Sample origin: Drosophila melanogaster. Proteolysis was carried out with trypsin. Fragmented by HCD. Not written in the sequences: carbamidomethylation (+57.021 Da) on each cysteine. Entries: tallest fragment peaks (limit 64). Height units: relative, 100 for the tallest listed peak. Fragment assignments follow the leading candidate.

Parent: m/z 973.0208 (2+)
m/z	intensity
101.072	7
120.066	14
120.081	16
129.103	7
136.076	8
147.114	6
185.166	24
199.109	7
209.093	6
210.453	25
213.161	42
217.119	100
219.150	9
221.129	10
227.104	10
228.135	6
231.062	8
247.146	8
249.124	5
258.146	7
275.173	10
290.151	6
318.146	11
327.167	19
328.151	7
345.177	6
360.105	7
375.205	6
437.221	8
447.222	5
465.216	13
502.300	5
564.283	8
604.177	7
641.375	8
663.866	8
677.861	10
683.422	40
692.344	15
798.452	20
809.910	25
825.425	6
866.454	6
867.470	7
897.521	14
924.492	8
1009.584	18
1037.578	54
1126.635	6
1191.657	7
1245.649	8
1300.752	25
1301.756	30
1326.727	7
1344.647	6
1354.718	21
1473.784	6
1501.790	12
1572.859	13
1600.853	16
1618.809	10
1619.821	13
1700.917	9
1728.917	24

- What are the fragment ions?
  217.12,y2
1037.58,b11
213.16,b2
1728.92,b17
185.17,a2
1354.72,b14
327.17,y3-H2O
1009.58,a11
120.08,immonium F
1600.85,b16
692.34,internal PGYFVQ
120.07,y1
1572.86,a16
465.22,internal PGYF
1501.79,b15
318.15,internal PGY
677.86,b14++
227.10,internal PE
219.15,internal FV-CO
1700.92,a17
641.38,b7
136.08,immonium Y
924.49,b10
247.15,internal FV
564.28,internal PGYFV
199.11,y2-H2O
1326.73,a14
101.07,immonium Q
867.47,b9
328.15,y3-NH3
1191.66,b13
375.21,internal FVQ
345.18,y3
1473.78,a15
209.09,internal PE-H2O
228.14,internal VQ

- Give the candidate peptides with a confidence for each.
  LVAGGSRPEGLPGYFVQPT, probability 99%

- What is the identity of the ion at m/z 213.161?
  The ion b2 accounts for m/z 213.161: the first 2 residues (LV), charge 1+.

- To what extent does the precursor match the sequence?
  Calculation gives m/z 973.0125, hence an error of +8.5 ppm.

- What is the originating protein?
  aldehyde dehydrogenase (NAD(+)) (Q4QPQ0), residues 429 to 447 (other genes whose proteins hold it: 1).